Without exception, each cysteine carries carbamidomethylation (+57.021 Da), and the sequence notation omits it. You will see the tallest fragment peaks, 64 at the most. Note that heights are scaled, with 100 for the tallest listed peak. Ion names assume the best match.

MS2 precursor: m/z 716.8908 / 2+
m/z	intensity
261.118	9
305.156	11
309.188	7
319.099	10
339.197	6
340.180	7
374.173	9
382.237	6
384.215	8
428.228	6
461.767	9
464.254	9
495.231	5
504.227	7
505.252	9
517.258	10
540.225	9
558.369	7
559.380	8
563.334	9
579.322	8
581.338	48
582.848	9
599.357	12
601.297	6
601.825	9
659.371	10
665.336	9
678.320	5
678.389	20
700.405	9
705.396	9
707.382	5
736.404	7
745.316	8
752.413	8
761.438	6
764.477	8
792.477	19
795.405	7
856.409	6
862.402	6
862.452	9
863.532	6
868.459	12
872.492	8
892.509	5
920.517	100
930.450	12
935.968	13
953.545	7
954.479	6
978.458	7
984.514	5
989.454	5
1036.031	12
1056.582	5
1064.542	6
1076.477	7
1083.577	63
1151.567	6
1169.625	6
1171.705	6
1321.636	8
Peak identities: 581.338 (b5), 678.389 (b6), 920.517 (b8), 1083.577 (b9), 563.334 (b5-H2O)
Assignment: VRPLDPIEYLAF, 50%
Measured neutral mass: 1431.767 Da

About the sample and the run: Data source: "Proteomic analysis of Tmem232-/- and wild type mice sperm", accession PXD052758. The sample comes from Mus musculus. Conditions of this sample: material: sperm from caudal epididymis; time: 8 weeks old; multiplexed genotypes: Tmem232 knockout and wild type. The proteins had been digested by trypsin. Acquisition was done on timsTOF Pro. Processing: isotope clusters collapsed and converted to charge 1; other peaks left as measured.